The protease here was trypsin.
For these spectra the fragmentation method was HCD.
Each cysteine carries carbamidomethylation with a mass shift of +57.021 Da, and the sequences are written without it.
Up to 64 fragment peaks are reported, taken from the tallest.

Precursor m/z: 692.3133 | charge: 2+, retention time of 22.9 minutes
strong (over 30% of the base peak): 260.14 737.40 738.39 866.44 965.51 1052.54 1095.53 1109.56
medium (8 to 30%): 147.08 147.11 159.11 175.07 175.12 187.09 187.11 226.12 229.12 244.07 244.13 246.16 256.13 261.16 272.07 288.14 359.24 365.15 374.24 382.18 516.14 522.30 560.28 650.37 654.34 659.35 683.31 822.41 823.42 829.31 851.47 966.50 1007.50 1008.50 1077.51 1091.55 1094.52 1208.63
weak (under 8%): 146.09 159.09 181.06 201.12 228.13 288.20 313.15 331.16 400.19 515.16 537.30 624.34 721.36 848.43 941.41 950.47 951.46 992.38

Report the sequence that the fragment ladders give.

For the precursor at m/z 692.3133 in charge state 2+, the neutral mass is 1382.612 Da.

The y series goes from the C-terminus, and its starting value is water plus a proton (19.018):
y1 147.11: +128.09 = K
y2 261.16: +114.05 = N
y3 374.24: +113.08 = L/I
y4 537.30: +163.06 = Y
y5 624.34: +87.04 = S
y6 738.39: +114.05 = N
y7 851.47: +113.08 = L/I
y8 966.50: +115.03 = D
y9 1095.53: +129.03 = E
Step from the last y ion to MH+: 288.09 = tentatively C(+57.02) + Q, order unknown

Reading, N- to C-terminus: <288.09>EDLNSYLNK (unresolved stretches are given as masses). Leu and Ile weigh the same, so both are written L.

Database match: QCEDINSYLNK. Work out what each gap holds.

288.09: QC[+57.0215], 288.089 by calculation
Whole peptide: calculated 1382.614 Da, measured 1382.612.

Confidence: confident
Fragment assignments:
- 147.11: y1
- 244.13: y2-NH3
- 261.16: y2
- 272.07: b2-NH3
- 365.15: int NSY
- 374.24: y3
- 515.16: b4-H2O
- 516.14: b4-NH3
- 537.30: y4
- 624.34: y5
- 683.31: parent-H2O++
- 721.36: y6-NH3
- 738.39: y6
- 829.31: b7-H2O
- 851.47: y7
- 966.50: y8
- 992.38: b8-H2O
- 1077.51: y9-H2O
- 1095.53: y9